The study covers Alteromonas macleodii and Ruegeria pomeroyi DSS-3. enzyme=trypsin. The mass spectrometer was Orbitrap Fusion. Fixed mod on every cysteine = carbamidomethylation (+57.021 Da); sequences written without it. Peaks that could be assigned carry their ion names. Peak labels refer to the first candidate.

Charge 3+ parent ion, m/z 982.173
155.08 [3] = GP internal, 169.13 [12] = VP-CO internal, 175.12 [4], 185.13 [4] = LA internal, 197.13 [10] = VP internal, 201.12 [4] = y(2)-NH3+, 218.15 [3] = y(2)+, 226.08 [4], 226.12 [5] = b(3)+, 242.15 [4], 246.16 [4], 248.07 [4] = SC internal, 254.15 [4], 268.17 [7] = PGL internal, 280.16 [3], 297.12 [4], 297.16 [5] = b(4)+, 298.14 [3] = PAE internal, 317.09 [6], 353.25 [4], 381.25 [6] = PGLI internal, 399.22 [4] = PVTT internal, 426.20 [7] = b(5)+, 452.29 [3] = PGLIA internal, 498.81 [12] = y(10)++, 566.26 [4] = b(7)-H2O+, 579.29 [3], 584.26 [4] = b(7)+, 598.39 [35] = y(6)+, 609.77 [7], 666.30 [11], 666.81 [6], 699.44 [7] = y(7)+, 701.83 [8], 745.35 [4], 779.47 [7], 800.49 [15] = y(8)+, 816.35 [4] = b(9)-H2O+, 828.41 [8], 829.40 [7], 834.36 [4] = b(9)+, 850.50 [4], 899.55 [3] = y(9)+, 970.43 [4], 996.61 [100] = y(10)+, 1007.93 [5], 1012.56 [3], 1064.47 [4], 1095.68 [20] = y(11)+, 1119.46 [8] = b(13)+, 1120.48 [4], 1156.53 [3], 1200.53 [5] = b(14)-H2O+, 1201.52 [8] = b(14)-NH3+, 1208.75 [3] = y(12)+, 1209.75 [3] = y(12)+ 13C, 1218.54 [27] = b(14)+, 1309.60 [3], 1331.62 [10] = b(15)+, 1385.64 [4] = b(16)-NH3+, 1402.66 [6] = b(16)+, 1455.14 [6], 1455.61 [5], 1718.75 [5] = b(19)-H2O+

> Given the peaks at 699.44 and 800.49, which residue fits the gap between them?
The gap comes to 101.05. The residue that fits is threonine (T), residue mass 101.05.

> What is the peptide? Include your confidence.
AGPAEGTSYGNGGVLASCSIVPVTTPGLIAK 99%

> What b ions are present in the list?
b3, b4, b5, b7, b9, b13, b14, b15 and b16.

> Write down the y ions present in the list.
y2, y6, y7, y8, y9, y10, y11 and y12.

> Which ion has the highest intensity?
That peak, m/z 996.61, is y(10)+: the last 10 residues (PVTTPGLIAK), charge 1+.

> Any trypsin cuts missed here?
No site was missed.